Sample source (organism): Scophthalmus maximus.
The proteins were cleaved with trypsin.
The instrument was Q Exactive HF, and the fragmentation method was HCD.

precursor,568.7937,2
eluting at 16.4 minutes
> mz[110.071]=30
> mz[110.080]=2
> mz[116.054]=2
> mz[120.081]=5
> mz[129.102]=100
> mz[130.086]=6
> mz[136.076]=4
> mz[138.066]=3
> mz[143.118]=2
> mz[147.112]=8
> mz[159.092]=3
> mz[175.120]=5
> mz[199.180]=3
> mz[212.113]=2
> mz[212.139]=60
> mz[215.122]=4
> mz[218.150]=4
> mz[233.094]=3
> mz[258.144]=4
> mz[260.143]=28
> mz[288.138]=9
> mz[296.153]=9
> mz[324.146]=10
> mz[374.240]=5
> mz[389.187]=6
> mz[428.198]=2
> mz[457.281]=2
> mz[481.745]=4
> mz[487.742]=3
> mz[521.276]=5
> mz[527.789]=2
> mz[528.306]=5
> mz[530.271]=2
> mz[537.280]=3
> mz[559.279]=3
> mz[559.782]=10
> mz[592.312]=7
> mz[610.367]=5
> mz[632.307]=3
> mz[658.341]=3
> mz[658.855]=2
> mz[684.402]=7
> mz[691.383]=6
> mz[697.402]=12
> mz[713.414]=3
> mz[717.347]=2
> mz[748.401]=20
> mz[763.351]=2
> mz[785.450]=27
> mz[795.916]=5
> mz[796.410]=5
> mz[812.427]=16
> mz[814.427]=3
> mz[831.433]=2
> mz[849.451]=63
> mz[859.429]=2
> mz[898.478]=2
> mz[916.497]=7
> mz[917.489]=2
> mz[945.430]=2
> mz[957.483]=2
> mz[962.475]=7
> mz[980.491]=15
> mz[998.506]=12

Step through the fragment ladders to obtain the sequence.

Precursor m/z = 568.7937, charge = 2+, neutral mass = 1135.573 Da.

y fragments, read from the C-terminus, starting with one water and one proton (19.018):
y1 147.112: +128.094 = K
y2 218.150: +71.038 = A
y(n) 374.240: +156.090 = a gap, perhaps R, or G + V
y(n) 521.276: +147.036 = M(+15.99)
y(n) 592.312: +71.036 = A
y(n) 691.383: +99.071 = V
y(n) 748.401: +57.018 = G
y(n) 849.451: +101.050 = T
y(n) 980.491: +131.040 = M
MH+ - last y ion: 156.09 = V with the terminal +57.02

Take a proton (1.007) as the start and read the b series from the N-terminus:
b2 288.138: +287.131 = a gap, perhaps M + R, or T + W
b3 389.187: +101.049 = T
b(n) 763.351: +374.164 = a gap, left open

Reading, N- to C-terminus: [Carbamidomethyl]-VMTGVAM[Oxidation]{156.090}AK (unresolved stretches are given as masses).

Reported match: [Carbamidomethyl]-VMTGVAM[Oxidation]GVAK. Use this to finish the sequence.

GV weighs 156.090, for the gap of 156.090.
Total: 1135.573 Da calculated, 1135.573 Da from the precursor.

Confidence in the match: 85%
Explained peaks: a1 (129.102); y1-NH3 (130.086); y1 (147.112); y2 (218.150); internal-MT (233.094); internal-TGV (258.144); a2 (260.143); b2 (288.138); y4 (374.240); b3 (389.187); b4-H2O (428.198); y10-H2O²⁺ (481.745); y5 (521.276); precursor-H2O²⁺ (559.782); y6 (592.312); y8-CH4SO (684.402); y7 (691.383); y8 (748.401); b7 (763.351); y9-CH4SO (785.450); y9-H2O (831.433); y9 (849.451); y10-CH4SO (916.497); y10-H2O (962.475); y10 (980.491)